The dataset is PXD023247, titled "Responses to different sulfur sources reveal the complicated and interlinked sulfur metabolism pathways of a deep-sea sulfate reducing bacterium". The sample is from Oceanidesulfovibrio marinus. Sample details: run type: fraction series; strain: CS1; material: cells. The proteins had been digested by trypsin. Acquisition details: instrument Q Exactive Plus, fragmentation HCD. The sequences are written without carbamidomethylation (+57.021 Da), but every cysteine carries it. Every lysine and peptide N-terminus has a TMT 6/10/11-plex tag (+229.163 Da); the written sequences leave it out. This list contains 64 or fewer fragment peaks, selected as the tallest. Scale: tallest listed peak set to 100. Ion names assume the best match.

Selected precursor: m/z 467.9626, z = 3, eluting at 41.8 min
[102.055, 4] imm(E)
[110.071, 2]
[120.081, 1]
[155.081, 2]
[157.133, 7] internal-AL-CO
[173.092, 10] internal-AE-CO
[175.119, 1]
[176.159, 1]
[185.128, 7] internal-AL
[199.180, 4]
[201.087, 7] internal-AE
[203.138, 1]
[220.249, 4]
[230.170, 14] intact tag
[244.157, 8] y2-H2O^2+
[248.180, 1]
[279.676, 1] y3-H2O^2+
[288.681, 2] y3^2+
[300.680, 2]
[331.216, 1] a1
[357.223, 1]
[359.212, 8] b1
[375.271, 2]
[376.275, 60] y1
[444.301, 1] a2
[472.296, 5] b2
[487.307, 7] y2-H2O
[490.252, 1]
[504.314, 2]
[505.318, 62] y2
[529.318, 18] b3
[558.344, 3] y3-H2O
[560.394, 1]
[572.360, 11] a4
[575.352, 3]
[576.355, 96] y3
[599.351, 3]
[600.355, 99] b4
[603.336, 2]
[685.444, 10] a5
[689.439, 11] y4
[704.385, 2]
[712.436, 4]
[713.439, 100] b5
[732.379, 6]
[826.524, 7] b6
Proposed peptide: EIGALIAEK (99%)
PTMs: only the fixed ones
Theoretical neutral mass: 1400.8645 Da
Precursor error: +1.1 ppm
Intensity explained: 92%
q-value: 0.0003
Species: Oceanidesulfovibrio marinus
Observed mass: 1400.866 Da
Order not fixed by the main ion series: none